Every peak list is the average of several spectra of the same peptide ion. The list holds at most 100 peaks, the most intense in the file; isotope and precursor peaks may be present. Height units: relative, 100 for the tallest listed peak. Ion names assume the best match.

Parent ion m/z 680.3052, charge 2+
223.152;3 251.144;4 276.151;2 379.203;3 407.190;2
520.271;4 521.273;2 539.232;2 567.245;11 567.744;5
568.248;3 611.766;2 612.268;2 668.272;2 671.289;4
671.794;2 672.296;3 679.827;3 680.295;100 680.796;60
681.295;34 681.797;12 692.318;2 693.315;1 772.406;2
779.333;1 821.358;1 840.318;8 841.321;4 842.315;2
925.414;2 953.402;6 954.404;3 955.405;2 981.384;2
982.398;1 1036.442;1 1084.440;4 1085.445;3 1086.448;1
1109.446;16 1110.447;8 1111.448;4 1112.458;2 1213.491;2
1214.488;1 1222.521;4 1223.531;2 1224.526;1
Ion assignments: 680.295 [parent++] | 680.796 [parent++ iso1] | 681.295 [parent++ iso2] | 1109.446 [y10] | 681.797 [parent++ iso3] | 840.318 [b8] | 1110.447 [y10 iso1] | 953.402 [b9] | 1111.448 [y10 iso2] | 841.321 [b8 iso1] | 1084.440 [b10] | 1222.521 [y11] | 251.144 [b2] | 520.271 [y4] | 671.289 [parent-H2O++] | 223.152 [a2] | 1085.445 [b10 iso1] | 954.404 [b9 iso1] | 672.296 [parent-H2O++ iso2] | 379.203 [b4] | 671.794 [parent-H2O++ iso1] | 1223.531 [y11 iso1] | 276.151 [y2] | 692.318 [y6] | 668.272 [b6] | 612.268 [y11++ iso1] | 981.384 [y8] | 611.766 [y11++] | 521.273 [y4 iso1] | 407.190 [y3] | 925.414 [a9] | 1112.458 [y10 iso3] | 955.405 [b9 iso2] | 539.232 [b5] | 842.315 [b8 iso2] | 982.398 [y8 iso1] | 1224.526 [y11 iso2] | 1086.448 [b10 iso2] | 821.358 [y7] | 693.315 [y6 iso1]
Ranked matches:
1) HLGAC[Carbamidomethyl]EGDLMEK | 0.99
Modifications: carbamidomethylation on C5
Elemental formula: C55H90N16O20S2
Calculated monoisotopic mass: 1358.5959 Da
Share of listed intensity explained: 92%
Stretches of unproven order: G3-A4, G7-D8, E11-K12

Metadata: Sample from Zea mays. Precursors were fragmented using CID.